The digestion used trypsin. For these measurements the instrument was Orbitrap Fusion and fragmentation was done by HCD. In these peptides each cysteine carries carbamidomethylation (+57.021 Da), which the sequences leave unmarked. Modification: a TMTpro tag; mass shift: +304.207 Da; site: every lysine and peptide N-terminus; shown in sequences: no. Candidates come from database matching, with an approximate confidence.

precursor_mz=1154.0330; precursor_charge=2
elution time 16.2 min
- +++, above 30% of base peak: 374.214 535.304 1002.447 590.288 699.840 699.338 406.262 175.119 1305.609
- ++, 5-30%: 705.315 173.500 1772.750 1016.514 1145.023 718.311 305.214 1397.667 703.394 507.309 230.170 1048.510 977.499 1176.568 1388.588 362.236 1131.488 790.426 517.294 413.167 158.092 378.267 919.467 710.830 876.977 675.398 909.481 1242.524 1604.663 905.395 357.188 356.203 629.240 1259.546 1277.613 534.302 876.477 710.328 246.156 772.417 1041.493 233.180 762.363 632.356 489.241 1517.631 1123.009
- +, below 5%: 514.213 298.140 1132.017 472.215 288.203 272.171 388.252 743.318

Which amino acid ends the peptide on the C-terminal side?
R, that is, arginine.

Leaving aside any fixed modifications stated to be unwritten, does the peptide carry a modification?
Nope.

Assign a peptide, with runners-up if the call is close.
1. TEPASEEQEPAEDTDQAR	confident, 99%

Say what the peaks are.
- y1-NH3, 158.092
- y1, 175.119
- y2, 246.156
- internal EPA, 298.140
- intact tag, 305.214
- y3-H2O, 356.203
- y3-NH3, 357.188
- y3, 374.214
- a1, 378.267
- b1, 406.262
- internal PAED, 413.167
- y4-NH3, 472.215
- y4, 489.241
- a2, 507.309
- internal PASEE, 514.213
- b2-H2O, 517.294
- b2, 535.304
- y5, 590.288
- internal PAEDTD, 629.240
- b3, 632.356
- a4, 675.398
- b4, 703.394
- y6, 705.315
- b5-H2O, 772.417
- b5, 790.426
- y8, 905.395
- b6, 919.467
- y9, 1002.447
- b7, 1048.510
- y10, 1131.488
- prec-H2O^2, 1145.023
- b8, 1176.568
- y11-NH3, 1242.524
- y11, 1259.546
- a9, 1277.613
- b9, 1305.609
- y12, 1388.588
- y13, 1517.631
- y14, 1604.663
- y16, 1772.750

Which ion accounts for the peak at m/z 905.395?
What appears at m/z 905.395 is y8, namely the last 8 residues (AEDTDQAR), charge 1+.

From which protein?
A-kinase anchor protein 12 (Akap12, Q5QD51), residues 331 to 348.

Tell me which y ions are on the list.
y1, y2, y3, y4, y5, y6, y8, y9, y10, y11, y12, y13, y14 and y16.

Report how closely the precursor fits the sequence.
Using the theoretical m/z of 1154.0308, one obtains an error of +1.9 ppm.